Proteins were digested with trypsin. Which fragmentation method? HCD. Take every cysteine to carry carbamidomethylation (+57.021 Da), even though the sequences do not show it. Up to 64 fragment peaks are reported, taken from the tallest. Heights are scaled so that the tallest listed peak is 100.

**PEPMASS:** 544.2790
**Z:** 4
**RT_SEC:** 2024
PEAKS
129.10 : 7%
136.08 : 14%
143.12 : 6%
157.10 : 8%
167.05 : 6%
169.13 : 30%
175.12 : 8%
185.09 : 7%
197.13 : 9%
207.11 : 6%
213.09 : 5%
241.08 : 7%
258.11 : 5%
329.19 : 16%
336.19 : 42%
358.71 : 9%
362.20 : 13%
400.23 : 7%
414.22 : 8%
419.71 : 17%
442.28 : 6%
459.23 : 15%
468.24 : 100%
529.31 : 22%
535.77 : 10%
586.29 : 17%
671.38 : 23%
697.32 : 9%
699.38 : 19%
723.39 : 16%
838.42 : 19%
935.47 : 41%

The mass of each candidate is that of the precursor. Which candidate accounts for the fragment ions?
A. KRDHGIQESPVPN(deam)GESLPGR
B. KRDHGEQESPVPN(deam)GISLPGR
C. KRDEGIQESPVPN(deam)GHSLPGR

Candidate C. b and y ions matched: 5 for A, 5 for B and 14 for C.

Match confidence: 0.99
Identified fragments: 157.10 internal-SP-CO, 169.13 internal-PV-CO, 175.12 y_1+, 185.09 internal-SP, 197.13 internal-PV, 213.09 internal-PN(deam), 258.11 internal-QE, 329.19 y_3+, 362.20 y_7++, 400.23 b_3+, 414.22 b_7++, 419.71 y_8++, 442.28 y_4+, 459.23 y_9-H2O++, 468.24 y_9++, 529.31 y_5+, 586.29 b_5+, 671.38 a_6+, 699.38 b_6+, 723.39 y_7+, 838.42 y_8+, 935.47 y_9+